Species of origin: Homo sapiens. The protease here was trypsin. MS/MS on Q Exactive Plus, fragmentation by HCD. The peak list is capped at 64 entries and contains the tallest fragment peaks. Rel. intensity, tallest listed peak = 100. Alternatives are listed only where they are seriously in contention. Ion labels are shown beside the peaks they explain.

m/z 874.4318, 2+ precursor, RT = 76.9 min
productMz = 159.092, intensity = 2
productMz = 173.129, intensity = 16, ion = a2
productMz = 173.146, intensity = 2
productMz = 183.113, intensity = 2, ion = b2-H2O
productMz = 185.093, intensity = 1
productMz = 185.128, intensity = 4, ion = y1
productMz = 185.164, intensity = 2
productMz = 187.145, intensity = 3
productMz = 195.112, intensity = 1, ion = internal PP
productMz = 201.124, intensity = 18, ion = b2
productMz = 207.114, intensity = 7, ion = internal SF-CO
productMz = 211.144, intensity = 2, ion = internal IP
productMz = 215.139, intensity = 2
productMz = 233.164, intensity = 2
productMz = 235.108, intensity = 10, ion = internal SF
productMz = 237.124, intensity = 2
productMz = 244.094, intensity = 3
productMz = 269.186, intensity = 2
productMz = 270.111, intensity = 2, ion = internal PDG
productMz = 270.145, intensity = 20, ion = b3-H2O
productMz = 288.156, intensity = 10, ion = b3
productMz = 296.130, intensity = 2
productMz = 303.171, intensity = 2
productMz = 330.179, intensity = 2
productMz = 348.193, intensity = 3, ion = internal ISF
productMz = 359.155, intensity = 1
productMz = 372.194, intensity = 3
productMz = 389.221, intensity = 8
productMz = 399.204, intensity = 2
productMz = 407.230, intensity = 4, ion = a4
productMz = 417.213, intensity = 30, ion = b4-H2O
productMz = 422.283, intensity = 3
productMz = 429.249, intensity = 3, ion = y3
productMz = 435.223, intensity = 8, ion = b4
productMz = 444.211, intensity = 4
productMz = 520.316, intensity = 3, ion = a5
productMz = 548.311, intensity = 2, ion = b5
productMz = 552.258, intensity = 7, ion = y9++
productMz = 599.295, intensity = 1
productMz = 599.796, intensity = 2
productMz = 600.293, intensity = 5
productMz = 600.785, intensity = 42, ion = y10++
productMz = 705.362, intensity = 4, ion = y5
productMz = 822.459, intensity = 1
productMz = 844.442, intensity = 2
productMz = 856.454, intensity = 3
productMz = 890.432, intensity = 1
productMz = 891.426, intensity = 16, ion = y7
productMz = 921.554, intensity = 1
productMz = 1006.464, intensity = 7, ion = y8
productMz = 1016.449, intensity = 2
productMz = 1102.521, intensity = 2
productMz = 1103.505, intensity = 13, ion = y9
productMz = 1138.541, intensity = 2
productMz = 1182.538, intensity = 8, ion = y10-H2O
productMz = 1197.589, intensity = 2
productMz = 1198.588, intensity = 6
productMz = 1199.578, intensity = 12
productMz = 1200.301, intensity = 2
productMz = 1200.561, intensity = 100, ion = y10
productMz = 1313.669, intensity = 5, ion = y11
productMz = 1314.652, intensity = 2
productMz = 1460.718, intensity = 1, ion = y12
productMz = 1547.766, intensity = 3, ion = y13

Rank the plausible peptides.
SISFIPPDGEFELMR(+10.01) 99%

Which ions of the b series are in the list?
b2, b3, b4 and b5.

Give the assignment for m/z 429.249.
The ion y3 accounts for m/z 429.249: the last 3 residues (LMR), charge 1+.